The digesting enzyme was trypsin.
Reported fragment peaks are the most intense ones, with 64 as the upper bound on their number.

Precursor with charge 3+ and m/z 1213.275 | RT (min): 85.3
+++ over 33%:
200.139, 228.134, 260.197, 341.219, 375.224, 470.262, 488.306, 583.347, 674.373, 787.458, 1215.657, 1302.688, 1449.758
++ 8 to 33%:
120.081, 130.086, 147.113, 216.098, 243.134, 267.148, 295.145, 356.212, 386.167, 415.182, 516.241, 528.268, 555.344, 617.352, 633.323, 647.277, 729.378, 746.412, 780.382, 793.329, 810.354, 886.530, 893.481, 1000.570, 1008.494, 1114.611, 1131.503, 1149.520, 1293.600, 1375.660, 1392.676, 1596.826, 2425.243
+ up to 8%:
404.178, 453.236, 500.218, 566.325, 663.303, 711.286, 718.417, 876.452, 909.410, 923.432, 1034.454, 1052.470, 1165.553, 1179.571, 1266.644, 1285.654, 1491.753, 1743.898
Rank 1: NIIELYFDNGNVVSTNTFFFSTNNVIGEIDIK
Confidence: secure
Other possibilities: nothing close
Modifications: none | Formula: C166H249N39O53 | Share of listed intensity explained: 84% | Cleavages seen: 26 of 31 | Observed mass: 3636.803 Da
Fragment ions: 120.08 immonium F, 130.09 y1-NH3+, 147.11 y1+, 200.14 a2+, 216.10 TN internal, 228.13 b2+, 243.13 IE internal, 260.20 y2+, 267.15 FF-CO internal, 295.15 FF internal, 341.22 b3+, 375.22 y3+, 404.18 STNT internal, 415.18 GEID internal, 453.24 b4-NH3+, 470.26 b4+, 488.31 y4+, 566.33 b5-NH3+, 583.35 b5+, 617.35 y5+, 674.37 y6+, 718.42 a6+, 729.38 b6-NH3+, 746.41 b6+, 787.46 y7+, 876.45 b7-NH3+, 886.53 y8+, 893.48 b7+, 1000.57 y9+, 1008.49 b8+, 1114.61 y10+, 1179.57 b10+, 1215.66 y11+, 1285.65 y12-NH3+, 1293.60 b11+, 1302.69 y12+, 1375.66 b12-NH3+, 1392.68 b12+, 1449.76 y13+, 1491.75 b13+, 1596.83 y14+, 1743.90 y15+